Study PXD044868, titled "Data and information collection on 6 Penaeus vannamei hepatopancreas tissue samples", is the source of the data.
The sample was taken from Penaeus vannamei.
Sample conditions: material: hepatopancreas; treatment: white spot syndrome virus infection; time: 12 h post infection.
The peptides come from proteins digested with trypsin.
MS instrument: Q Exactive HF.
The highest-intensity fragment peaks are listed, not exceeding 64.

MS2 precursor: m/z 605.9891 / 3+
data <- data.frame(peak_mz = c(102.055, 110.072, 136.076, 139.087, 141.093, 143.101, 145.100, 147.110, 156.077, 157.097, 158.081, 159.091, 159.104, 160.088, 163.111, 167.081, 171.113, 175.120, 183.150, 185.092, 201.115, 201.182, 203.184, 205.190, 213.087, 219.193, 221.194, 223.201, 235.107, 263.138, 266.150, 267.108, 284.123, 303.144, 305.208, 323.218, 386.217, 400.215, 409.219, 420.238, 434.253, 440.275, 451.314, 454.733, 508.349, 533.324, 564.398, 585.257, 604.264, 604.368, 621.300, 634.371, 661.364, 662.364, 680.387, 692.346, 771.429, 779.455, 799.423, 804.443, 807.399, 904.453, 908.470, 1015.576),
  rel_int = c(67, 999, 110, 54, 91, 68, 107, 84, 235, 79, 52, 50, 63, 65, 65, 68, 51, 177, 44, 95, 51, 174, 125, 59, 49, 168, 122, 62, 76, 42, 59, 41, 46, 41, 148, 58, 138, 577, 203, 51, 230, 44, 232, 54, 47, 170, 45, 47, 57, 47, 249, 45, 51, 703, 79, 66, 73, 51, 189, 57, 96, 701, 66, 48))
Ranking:
1) [iTRAQ8plex]-EVEHLPSVPDAYR: high, 99%
Chemical formula: C74[13C]7H126N21[15N]O25; Theoretical neutral mass: 1814.9470 Da; Matched intensity: 61%; Cleavages seen: 9 of 12; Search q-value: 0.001; Source protein: Beta-1,4-N-acetylgalactosaminyltransferase (C7M84_009334, A0A3R7MXU4); Location: 102-114; Species: Penaeus vannamei; Precursor neutral mass: 1814.945 Da; Residues whose order the peaks leave open: S7-V8, P9-D10, A11-Y12
Explained peaks:
immonium E	102.055
immonium H	110.072
immonium Y	136.076
internal PS-CO	157.097
internal PS-H2O	167.081
y1	175.120
internal PS	185.092
internal PD	213.087
internal AY	235.107
internal EH	267.108
internal PDA	284.123
b4²⁺	400.215
y3	409.219
b1	434.253
b2	533.324
y5-NH3	604.264
y5	621.300
a3	634.371
b3	662.364
a4	771.429
b4	799.423
y7	807.399
y8	904.453